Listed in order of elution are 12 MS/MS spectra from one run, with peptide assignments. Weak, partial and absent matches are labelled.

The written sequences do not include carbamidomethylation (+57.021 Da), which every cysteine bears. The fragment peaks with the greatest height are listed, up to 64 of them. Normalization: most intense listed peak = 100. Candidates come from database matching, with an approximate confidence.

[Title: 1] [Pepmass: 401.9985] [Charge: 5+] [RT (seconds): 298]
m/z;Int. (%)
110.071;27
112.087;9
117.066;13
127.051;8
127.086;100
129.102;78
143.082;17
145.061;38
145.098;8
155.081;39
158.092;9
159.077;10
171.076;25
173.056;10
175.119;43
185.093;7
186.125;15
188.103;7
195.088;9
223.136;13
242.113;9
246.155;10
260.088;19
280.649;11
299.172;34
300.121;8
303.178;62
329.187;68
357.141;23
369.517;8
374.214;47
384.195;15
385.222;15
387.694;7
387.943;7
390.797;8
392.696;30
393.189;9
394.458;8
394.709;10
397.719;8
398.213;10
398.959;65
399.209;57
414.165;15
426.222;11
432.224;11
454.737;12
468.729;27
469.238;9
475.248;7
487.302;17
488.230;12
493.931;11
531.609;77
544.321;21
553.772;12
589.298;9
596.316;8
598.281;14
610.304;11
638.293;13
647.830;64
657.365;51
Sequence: GPSGDP[Oxidation]GKP[Oxidation]GEKGH[Oxidation]P[Oxidation]GLAGAR
Conf.: 25%
Also possible: GP[Oxidation]SGDP[Oxidation]GKP[Oxidation]GEKGHP[Oxidation]GLAGAR - 5%
The fragments leave the site open.
Assignments for the leading candidate:
a2: 127.09
y16 3+: 531.61
y7 2+: 329.19
y13 2+: 647.83
y3: 303.18
y7: 657.37
y4: 374.21
y1: 175.12
b2: 155.08
int SG: 145.06
int P[Oxidation]GK: 299.17
imm(H): 110.07
int P[Oxidation]G: 171.08
int PSGD: 357.14
y6: 544.32
int SGD: 260.09
y5: 487.30
int P[Oxidation]G-CO: 143.08
b5: 414.17
int GK: 186.13
int P[Oxidation]GKP[Oxidation]GE: 598.28
int P[Oxidation]GEKGH[Oxidation]: 638.29
int SG-CO: 117.07
b15 3+: 488.23
y13 3+: 432.22
y15 3+: 493.93
int GD: 173.06
y2: 246.16
y1-NH3: 158.09
imm(R-NH3): 112.09
int P[Oxidation]GKP[Oxidation]G: 469.24
b3: 242.11
int SG-H2O: 127.05
int P[Oxidation]GE: 300.12
int PS: 185.09

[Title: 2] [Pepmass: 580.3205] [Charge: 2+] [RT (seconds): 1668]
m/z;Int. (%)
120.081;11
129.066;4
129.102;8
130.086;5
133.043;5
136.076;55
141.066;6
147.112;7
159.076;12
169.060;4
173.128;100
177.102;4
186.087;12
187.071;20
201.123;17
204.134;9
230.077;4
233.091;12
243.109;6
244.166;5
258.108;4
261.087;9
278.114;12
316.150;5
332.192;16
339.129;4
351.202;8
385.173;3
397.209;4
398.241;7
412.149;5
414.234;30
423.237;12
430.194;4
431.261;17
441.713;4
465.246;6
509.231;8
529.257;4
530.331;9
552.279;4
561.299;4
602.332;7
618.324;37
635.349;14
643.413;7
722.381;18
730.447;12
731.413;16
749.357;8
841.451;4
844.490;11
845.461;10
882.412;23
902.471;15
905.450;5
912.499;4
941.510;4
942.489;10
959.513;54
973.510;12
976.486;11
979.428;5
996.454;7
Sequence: SIN[Deamidated]NSLVVGQK
Conf.: 95%
Matched intensity: 40%; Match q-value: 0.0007; Species: Rattus norvegicus
Assignments:
a2: 173.13
y9: 959.51
y4-NH3: 414.23
b2: 201.12
y4: 431.26
y3: 332.19
y7: 730.45
y8: 844.49
y9-NH3: 942.49
y5: 530.33
y1-H2O: 129.10
y6: 643.41
y1: 147.11
y1-NH3: 130.09
b3: 316.15
b4: 430.19
y9-H2O: 941.51

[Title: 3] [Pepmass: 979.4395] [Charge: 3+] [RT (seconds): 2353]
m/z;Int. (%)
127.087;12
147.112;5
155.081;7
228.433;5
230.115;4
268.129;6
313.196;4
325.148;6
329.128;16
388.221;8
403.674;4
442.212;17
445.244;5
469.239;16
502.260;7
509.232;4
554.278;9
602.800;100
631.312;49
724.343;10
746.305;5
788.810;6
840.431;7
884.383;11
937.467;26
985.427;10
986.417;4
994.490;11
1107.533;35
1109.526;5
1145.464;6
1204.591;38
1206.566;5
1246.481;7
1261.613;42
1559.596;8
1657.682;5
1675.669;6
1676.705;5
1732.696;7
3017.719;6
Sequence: CPALPNACTCTQDSVGPP[Oxidation]GPP[Oxidation]GPAGGP[Oxidation]GAK
Conf.: 70%
Assignments:
y14 2+: 602.80
y15 2+: 631.31
y15: 1261.61
y14: 1204.59
y13: 1107.53
y11: 937.47
b4: 442.21
b3: 329.13
y11 2+: 469.24
int GP-CO: 127.09
y12: 994.49
b8: 884.38
b9: 985.43
b7: 724.34
y13 2+: 554.28
y4: 388.22
b14-NH3: 1559.60
int GP: 155.08
y10: 840.43
b16: 1732.70
y6: 502.26
b11: 1246.48
b10: 1145.46
int GPP[Oxidation]G: 325.15
int GPP[Oxidation]: 268.13
b15: 1675.67
y5: 445.24
b15-H2O: 1657.68
y1: 147.11
int TQ: 230.12

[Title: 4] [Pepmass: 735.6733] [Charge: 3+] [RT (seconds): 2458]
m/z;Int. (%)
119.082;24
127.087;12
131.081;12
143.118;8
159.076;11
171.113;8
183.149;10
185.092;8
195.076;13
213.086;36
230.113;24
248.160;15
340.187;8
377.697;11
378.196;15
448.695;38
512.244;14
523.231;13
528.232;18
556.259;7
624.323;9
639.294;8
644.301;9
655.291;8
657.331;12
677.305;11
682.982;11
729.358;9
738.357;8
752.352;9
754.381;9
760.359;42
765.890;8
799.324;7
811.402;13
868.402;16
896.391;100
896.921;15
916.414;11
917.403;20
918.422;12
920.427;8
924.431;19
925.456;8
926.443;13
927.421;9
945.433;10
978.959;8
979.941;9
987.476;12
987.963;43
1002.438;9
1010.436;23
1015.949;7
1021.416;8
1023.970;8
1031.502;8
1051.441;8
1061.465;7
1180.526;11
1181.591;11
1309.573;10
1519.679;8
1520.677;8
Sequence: ASPDVSEPIEGLNPNEDEHR
Conf.: 90%
Matched intensity: 36%; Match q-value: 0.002; Specificity: one end was not made by the enzyme
Assignments:
y7: 896.39
y13 2+: 760.36
y7 2+: 448.70
y8: 1010.44
int PDVSE: 528.23
y15 2+: 868.40
a2: 131.08
y10: 1180.53
b2: 159.08
y18 3+: 682.98
y11: 1309.57
y18 2+: 1023.97
int EPI: 340.19
y11 2+: 655.29
y6: 799.32
b19 2+: 1015.95

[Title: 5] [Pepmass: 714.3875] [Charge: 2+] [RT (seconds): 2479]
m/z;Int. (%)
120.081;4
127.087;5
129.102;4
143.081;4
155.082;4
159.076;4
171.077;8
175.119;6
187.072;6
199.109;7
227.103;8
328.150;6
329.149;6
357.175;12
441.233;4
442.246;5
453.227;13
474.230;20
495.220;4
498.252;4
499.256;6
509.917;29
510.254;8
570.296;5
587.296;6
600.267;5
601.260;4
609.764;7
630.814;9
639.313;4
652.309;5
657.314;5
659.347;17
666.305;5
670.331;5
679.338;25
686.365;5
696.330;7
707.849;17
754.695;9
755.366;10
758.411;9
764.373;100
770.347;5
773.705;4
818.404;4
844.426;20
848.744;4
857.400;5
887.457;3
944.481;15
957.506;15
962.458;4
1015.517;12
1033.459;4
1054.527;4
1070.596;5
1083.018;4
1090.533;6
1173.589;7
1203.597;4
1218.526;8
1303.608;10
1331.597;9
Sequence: LDQILGQQQLDR picked at isotope +1
Conf.: 45%
Also possible: LDQLLGQQQLDR picked at isotope +1 - 45%
Leucine and isoleucine cannot be told apart here.
Assignments for the leading candidate:
y7: 844.43
y5: 659.35
y8: 957.51
b3: 357.18
y1: 175.12
y9: 1070.60

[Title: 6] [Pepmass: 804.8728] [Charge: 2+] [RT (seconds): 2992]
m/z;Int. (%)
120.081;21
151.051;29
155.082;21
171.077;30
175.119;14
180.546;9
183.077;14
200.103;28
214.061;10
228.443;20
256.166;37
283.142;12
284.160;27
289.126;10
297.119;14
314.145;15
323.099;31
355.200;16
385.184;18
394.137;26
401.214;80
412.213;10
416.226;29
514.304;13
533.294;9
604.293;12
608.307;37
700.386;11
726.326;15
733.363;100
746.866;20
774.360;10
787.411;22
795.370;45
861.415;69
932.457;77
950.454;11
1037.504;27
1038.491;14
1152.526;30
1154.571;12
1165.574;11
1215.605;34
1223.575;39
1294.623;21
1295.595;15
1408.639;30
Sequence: AQNAADSYSWIPER picked at isotope +1
Conf.: 90%
Matched intensity: 41%; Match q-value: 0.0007; Species: Rattus norvegicus
Assignments:
y3: 401.21
y7-H2O: 932.46
prec-H2O 2+: 795.37
y10: 1223.58
y12: 1408.64
y9: 1152.53
b2: 200.10
y8: 1037.50
y6: 787.41
y11: 1294.62
b4: 385.18
b3: 314.15
b2-NH3: 183.08
y1: 175.12
b3-NH3: 297.12
y4: 514.30
y5: 700.39

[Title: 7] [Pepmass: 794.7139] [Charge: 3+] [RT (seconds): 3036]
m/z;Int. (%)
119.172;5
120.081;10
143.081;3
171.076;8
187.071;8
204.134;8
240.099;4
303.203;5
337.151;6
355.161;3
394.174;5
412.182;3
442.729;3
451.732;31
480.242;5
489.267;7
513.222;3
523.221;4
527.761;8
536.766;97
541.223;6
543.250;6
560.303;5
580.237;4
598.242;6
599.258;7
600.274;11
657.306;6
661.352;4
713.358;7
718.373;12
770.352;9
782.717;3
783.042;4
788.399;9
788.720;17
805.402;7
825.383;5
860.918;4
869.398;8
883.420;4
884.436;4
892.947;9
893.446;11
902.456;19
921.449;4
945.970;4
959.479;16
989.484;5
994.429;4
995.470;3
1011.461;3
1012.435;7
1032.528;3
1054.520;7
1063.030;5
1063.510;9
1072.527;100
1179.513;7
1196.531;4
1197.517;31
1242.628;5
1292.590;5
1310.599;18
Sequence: QQ[Deamidated]FSGIDEHGHLTINTELEGR
Conf.: 35%
Also possible: Q[Deamidated]QFSGIDEHGHLTINTELEGR - 30%
Assignments for the leading candidate:
prec-H2O 3+: 788.72
imm(F): 120.08
y19-NH3 2+: 1054.52
y18 2+: 989.48
y19 2+: 1063.03
y15 2+: 860.92
y12-H2O 2+: 661.35
y17 2+: 945.97
b2-H2O: 240.10
b9-H2O 2+: 513.22
y9: 1032.53

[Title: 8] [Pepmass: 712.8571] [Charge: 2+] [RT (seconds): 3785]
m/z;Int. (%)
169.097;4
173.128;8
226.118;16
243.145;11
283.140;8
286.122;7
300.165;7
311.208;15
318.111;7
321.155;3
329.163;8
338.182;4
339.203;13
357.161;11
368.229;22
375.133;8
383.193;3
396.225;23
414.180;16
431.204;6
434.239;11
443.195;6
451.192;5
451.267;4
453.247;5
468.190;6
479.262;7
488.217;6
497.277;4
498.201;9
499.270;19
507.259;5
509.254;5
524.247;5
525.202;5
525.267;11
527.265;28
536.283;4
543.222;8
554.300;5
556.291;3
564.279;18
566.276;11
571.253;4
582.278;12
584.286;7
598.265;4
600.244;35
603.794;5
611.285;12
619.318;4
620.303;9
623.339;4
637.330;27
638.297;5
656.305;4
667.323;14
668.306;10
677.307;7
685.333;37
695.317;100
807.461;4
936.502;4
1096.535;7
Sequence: SLQCEALYEALK
Conf.: 55%
Assignments:
b5-H2O: 600.24
a2: 173.13
y9: 1096.54
y10-H2O 2+: 603.79
y8: 936.50
y5: 623.34
y7: 807.46

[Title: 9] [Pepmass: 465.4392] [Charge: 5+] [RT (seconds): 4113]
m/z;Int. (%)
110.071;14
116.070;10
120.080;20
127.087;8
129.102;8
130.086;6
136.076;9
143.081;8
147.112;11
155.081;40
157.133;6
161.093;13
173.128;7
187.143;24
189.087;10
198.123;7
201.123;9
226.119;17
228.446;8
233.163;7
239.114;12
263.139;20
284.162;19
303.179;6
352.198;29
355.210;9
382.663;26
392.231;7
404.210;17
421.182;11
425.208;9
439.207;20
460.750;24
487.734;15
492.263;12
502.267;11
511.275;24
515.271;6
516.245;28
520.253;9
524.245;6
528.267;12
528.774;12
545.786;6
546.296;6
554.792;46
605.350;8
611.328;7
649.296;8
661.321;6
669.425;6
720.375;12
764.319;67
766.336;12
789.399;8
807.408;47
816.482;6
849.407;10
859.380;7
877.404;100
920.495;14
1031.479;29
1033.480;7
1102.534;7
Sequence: [Delta:H(2)C(2)]-AADHVEDLPGALSTLSDLHAHK
Conf.: 60%
Assignments:
b8: 877.40
b7: 764.32
y7: 807.41
y10 2+: 554.79
int PG: 155.08
b10: 1031.48
b10 2+: 516.25
b7 2+: 382.66
y8 2+: 460.75
y9 2+: 511.28
b8 2+: 439.21
y7 2+: 404.21
int PGA: 226.12
b9 2+: 487.73
imm(H): 110.07
y8: 920.50
int ST-CO: 161.09
y6: 720.38
y4: 492.26
y1: 147.11
b4: 421.18
y9-H2O 2+: 502.27
a8: 849.41
int ST: 189.09
int LS: 201.12
y3: 355.21
b5: 520.25
y1-H2O: 129.10
y5: 605.35
b6: 649.30
y7-H2O: 789.40
int PG-CO: 127.09
y11 2+: 611.33
int LS-CO: 173.13
b8-H2O: 859.38
b11: 1102.53
y10-H2O 2+: 545.79
y1-NH3: 130.09
y5 2+: 303.18

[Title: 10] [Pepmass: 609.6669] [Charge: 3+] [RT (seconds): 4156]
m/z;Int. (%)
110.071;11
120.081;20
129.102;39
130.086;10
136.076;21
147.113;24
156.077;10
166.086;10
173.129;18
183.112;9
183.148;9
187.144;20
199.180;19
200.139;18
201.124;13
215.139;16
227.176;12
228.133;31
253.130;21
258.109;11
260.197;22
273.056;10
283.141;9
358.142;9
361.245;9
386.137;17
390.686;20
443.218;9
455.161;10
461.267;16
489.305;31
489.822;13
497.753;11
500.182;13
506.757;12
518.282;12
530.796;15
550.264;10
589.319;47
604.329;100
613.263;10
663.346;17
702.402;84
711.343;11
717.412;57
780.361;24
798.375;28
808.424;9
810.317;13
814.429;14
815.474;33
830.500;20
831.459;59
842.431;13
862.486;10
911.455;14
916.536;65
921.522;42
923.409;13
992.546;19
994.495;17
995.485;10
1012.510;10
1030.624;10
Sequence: N[Deamidated]GKPAGQGSITILAEEIK
Conf.: 90%
Matched intensity: 35%; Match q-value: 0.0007; Species: Rattus norvegicus
Assignments:
y6: 702.40
y8: 916.54
y5: 589.32
y1-H2O: 129.10
b9: 798.38
b9-H2O: 780.36
y1: 147.11
y2: 260.20
b9-H2O 2+: 390.69
b11-H2O: 994.50
b10: 911.46
y4: 518.28
b11 2+: 506.76
b11-H2O 2+: 497.75
b8: 711.34
y1-NH3: 130.09
b11: 1012.51
b11-NH3: 995.49
b3-H2O: 283.14

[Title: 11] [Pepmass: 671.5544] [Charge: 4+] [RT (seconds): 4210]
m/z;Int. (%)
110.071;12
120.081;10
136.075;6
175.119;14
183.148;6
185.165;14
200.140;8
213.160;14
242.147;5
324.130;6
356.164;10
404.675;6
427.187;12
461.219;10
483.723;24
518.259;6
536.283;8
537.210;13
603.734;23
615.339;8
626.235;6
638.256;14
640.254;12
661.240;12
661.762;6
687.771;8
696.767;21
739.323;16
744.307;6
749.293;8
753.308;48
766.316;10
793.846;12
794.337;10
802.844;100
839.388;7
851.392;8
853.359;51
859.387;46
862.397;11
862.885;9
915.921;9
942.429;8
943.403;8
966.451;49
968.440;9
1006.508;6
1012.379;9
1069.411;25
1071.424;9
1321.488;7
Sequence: NLHN[Deamidated]CVNIIVLADHGMDQTSCDR
Conf.: 55%
Also possible: N[Deamidated]LHNCVNIIVLADHGMDQTSCDR - 40%
The fragments leave the site open.
Assignments for the leading candidate:
y14 2+: 802.84
b7: 853.36
b8: 966.45
y13 2+: 753.31
y15 2+: 859.39
y9: 1069.41
b8 2+: 483.72
y10 2+: 603.73
y12 2+: 696.77
b6: 739.32
y5: 638.26
y1: 175.12
int IV: 213.16
int IV-CO: 185.17
y4: 537.21
b5: 640.25
b7 2+: 427.19
imm(H): 110.07
y14-H2O 2+: 793.85
y11 2+: 661.24
y14-NH3 2+: 794.34
y6: 766.32
y16 2+: 915.92
y8: 1012.38
y12-H2O 2+: 687.77
y6-NH3: 749.29
a2: 200.14
y11: 1321.49
int ADH: 324.13
y13-H2O 2+: 744.31

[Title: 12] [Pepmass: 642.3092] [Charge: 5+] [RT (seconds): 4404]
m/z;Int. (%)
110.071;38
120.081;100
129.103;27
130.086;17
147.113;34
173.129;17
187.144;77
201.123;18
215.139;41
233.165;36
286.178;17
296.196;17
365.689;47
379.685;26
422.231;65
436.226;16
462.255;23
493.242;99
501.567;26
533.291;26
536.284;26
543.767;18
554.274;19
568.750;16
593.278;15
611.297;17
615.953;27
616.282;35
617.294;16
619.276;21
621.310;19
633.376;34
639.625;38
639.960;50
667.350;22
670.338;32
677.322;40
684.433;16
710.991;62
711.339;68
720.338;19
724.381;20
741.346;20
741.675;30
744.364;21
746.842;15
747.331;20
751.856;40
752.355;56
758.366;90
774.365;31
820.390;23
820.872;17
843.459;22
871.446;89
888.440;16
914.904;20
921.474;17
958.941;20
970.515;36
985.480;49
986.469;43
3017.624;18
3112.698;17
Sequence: FLSHCLLVTLACHHP[Oxidation]GDFTPAM[Oxidation]HASLDK
Conf.: 20%
Also possible: FLSHCLLVTLACHHP[Oxidation]GDFTP[Oxidation]AMHASLDK - 10%; FLSHCLLVTLACH[Oxidation]HPGDFTPAM[Oxidation]HASLDK - 5%
The fragments leave the site open.
Assignments for the leading candidate:
imm(F): 120.08
y9 2+: 493.24
b6: 758.37
b7: 871.45
y9: 985.48
imm(H): 110.07
b8: 970.52
a2: 233.17
y1: 147.11
b19 3+: 741.68
y1-H2O: 129.10
b6 2+: 379.69
b9 2+: 536.28
y5: 533.29
y4: 462.26
y10 2+: 543.77
y1-NH3: 130.09
y9-CH4SO: 921.47
int TLA: 286.18
b7 2+: 436.23
y11 2+: 617.29
y8: 888.44

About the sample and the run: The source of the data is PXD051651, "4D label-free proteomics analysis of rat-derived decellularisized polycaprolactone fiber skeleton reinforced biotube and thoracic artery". Source organism: Rattus norvegicus. Decellularized scaffolds trypsin-digested; peptides separated on EASY-nLC 1000 nano-UHPLC, NSI ionization, analysed label-free (4D) on Orbitrap Exploris 480. Recorded for this sample: material: decellularized polycaprolactone fiber reinforced biotube. For digestion, trypsin was used. Ion dissociation was performed by HCD.